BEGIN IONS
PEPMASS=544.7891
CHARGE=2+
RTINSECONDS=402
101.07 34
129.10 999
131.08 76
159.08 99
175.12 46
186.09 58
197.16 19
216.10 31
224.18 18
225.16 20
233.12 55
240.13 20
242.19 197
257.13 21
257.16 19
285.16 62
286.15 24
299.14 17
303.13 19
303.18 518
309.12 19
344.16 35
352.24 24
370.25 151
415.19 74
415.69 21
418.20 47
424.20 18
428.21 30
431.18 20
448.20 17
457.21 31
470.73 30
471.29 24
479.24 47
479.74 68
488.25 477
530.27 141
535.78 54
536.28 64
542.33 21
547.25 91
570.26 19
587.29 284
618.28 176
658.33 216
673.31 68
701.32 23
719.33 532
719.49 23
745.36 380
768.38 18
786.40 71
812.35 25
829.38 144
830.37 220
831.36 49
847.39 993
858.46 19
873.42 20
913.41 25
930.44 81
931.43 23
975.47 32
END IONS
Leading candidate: IKQTAEDQR (very strong)
Elemental formula: C44H77N15O17
Monoisotopic mass: 1087.5622 Da
Bonds covered: 8 of 8
From protein: Uncharacterized protein (Amuc_0126, B2ULS6)
Location: 669-677
Order not fixed by the main ion series: none
Interpreted peaks: y1 175.12; y2 303.18; y3 418.20; y4 547.25; y5 618.28; y6 719.33; y7 847.39; y7 2+ 424.20; y8 975.47; y8 2+ 488.25; b2 242.19; b3 370.25; b4 471.29; b5 542.33; b7 786.40; y2-NH3 286.15; y6-H2O 701.32; y7-H2O 829.38; y7-NH3 830.37; y7-H2O 2+ 415.19; y7-NH3 2+ 415.69; y8-H2O 2+ 479.24; y8-NH3 2+ 479.74; b2-H2O 224.18; b2-NH3 225.16; b3-H2O 352.24; b7-H2O 768.38; parent-H2O 2+ 535.78; parent-NH3 2+ 536.28; internal KQ 257.16; Imm-Q 101.07

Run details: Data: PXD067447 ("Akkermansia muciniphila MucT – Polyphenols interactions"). Sample source (organism): Akkermansia muciniphila ATCC BAA-835. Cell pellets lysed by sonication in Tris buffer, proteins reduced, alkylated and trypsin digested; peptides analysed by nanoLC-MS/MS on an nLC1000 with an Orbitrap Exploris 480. Sample conditions: strain: MucT (ATCC BAA-835); material: cells; medium: basal medium; treatment: vehicle control; time: 21 h. Protease used: trypsin. Instrument used: Orbitrap Exploris 480. Fragmentation used: HCD.